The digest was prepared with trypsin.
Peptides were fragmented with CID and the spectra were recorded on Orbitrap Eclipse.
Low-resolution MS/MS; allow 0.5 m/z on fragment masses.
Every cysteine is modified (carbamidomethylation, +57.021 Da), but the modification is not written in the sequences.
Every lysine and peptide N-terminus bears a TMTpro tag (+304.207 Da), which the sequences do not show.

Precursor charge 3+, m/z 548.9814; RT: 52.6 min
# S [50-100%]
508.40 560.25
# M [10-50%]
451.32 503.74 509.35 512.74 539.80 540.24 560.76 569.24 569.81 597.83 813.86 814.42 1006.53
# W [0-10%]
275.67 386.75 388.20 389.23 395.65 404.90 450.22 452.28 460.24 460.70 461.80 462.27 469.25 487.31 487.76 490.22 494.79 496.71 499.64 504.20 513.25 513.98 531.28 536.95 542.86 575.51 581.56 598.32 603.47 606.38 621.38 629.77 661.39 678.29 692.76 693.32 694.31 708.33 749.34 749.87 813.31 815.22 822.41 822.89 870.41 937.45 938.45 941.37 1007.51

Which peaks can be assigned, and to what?
451.32 (y1 +K); 508.40 (y2 +G); 621.38 (y3 +L); 708.33 (y4 +S); 606.38 (b3 +AET); 937.45 (b6 +TTE); 512.74 (b7²⁺ +S); 569.24 (b8²⁺ +L); 597.83 (b9²⁺ +G); 487.31 (b2-H2O); 1006.53 (b7-H2O); 503.74 (b7-H2O²⁺); 560.25 (b8-H2O²⁺); 452.28 (y1 13C); 509.35 (y2 13C); 1007.51 (b7-H2O 13C)

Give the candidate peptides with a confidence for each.
AETTTESLGK
Probability correct: 99%